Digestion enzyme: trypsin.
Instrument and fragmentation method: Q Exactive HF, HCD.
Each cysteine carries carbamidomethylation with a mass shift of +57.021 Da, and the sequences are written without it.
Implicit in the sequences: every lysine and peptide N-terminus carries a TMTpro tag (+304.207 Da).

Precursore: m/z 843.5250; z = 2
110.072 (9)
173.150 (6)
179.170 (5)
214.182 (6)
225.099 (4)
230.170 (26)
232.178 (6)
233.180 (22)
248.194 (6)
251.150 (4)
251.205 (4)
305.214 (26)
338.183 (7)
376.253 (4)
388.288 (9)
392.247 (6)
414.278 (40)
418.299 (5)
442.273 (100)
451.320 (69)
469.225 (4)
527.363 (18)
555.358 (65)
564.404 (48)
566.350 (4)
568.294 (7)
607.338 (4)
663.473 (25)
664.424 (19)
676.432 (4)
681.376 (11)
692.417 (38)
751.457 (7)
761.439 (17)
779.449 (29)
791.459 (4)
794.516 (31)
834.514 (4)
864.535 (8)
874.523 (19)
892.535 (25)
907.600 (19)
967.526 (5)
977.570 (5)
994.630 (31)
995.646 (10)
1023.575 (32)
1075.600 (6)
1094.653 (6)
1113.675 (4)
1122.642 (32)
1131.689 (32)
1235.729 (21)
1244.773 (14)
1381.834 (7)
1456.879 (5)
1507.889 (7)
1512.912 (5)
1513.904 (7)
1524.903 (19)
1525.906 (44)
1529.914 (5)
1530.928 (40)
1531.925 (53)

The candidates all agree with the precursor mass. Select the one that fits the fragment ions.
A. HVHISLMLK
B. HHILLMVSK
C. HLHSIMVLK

Candidate C. Match counts for b and y ions: 6 for A, 6 for B and 17 for C.

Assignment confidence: near certain
Annotated peaks: 110.072 [immonium H], 225.099 [internal HS], 251.150 [internal LH], 305.214 [tag ion], 338.183 [internal LHS], 414.278 [a1], 442.273 [b1], 451.320 [y1], 469.225 [internal HSIM], 527.363 [a2], 555.358 [b2], 564.404 [y2], 566.350 [y7++], 663.473 [y3], 664.424 [a3], 692.417 [b3], 751.457 [a4], 761.439 [b4-H2O], 779.449 [b4], 794.516 [y4], 834.514 [precursor-H2O++], 864.535 [a5], 874.523 [b5-H2O], 892.535 [b5], 907.600 [y5], 994.630 [y6], 1023.575 [b6], 1094.653 [a7], 1113.675 [y7-H2O], 1122.642 [b7], 1131.689 [y7], 1235.729 [b8], 1244.773 [y8]